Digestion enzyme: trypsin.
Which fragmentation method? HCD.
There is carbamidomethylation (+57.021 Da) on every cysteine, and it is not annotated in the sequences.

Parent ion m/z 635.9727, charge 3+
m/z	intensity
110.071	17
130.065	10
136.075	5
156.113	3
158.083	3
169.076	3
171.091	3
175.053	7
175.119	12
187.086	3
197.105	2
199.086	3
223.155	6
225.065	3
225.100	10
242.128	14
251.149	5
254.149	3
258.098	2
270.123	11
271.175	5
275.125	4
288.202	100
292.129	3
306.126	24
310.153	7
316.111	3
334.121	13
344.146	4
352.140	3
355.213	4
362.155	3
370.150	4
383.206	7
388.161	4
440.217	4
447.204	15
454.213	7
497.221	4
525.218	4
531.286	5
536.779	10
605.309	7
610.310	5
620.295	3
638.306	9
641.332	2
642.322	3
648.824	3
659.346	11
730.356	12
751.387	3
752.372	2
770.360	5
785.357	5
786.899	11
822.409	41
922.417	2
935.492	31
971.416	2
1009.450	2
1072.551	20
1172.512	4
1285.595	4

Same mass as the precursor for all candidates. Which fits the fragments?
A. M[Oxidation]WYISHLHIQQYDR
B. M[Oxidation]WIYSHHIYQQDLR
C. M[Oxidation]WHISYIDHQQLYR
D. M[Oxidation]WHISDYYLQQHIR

B, i.e. M[Oxidation]WIYSHHIYQQDLR. How many b and y ions does each candidate match? 8 for A, 15 for B, 5 for C and 4 for D.

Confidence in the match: 99%
Assigned peaks: 110.071 [immonium H] | 136.075 [immonium Y] | 175.119 [y1+] | 223.155 [internal HI-CO] | 225.100 [internal SH] | 251.149 [internal HI] | 270.123 [b2-CH4SO+] | 271.175 [y2-NH3+] | 275.125 [internal HH] | 288.202 [y2+] | 292.129 [internal YQ] | 306.126 [a2+] | 316.111 [b2-H2O+] | 334.121 [b2+] | 344.146 [internal SHH-H2O] | 362.155 [internal SHH] | 370.150 [internal YSH-H2O] | 383.206 [b3-CH4SO+] | 388.161 [internal YSH] | 447.204 [b3+] | 525.218 [internal YSHH] | 531.286 [y4+] | 536.779 [y8++] | 605.309 [y9++] | 641.332 [y5-H2O+] | 642.322 [y5-NH3+] | 648.824 [y10++] | 659.346 [y5+] | 730.356 [y11++] | 770.360 [b6-CH4SO+] | 786.899 [y12++] | 822.409 [y6+] | 935.492 [y7+] | 971.416 [b7+] | 1072.551 [y8+]